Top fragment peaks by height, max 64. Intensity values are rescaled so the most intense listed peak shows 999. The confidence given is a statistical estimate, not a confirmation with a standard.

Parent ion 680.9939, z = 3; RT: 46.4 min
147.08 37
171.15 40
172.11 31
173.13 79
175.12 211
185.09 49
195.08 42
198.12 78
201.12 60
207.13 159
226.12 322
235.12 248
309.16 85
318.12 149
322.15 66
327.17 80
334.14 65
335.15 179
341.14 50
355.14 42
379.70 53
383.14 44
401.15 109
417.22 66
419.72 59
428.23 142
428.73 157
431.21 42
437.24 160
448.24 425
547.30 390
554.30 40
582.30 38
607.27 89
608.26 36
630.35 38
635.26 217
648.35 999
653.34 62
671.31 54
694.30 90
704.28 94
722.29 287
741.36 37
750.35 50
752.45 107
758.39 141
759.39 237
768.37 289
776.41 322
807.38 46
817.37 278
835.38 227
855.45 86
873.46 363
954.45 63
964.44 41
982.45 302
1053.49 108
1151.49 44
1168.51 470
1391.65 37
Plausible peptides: {"C(+39.99)GSLPHSLFADPQTVIC(+57.02)R": "70%"}
Neutral mass: 2039.960 Da
Ion assignments:
173.13 internal SL-CO
175.12 y1
198.12 internal PQ-CO
201.12 internal SL
207.13 internal PH-CO
226.12 internal PQ
235.12 internal PH
309.16 internal PQT-H2O
318.12 y2-NH3
322.15 internal PHS
327.17 internal PQT
334.14 internal FAD
335.15 y2
379.70 y6-H2O 2+
383.14 b4-H2O
401.15 b4
428.23 y7-H2O 2+
428.73 y7-NH3 2+
431.21 y3-NH3
437.24 y7 2+
448.24 y3
547.30 y4
582.30 internal PHSLF
607.27 a6
635.26 b6
648.35 y5
694.30 a7
704.28 b7-H2O
722.29 b7
758.39 y6-H2O
759.39 y6-NH3
776.41 y6
807.38 a8
817.37 b8-H2O
835.38 b8
855.45 y7-H2O
873.46 y7
954.45 a9
964.44 b9-H2O
982.45 b9
1053.49 b10
1168.51 b11

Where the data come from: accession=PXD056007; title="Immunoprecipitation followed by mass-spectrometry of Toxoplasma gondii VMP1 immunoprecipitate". Species of origin: Toxoplasma gondii RH. Experimental condition: strain: RH TIR1; material: tachyzoites grown in human foreskin fibroblasts; genotype: VMP1 auxin-inducible degron, HA-tagged; treatment: no auxin (IAA); time: 48 h post-infection; extract: anti-HA immunoprecipitate. The digesting enzyme was trypsin. The measurements used Q Exactive HF as the mass spectrometer and HCD for fragmentation.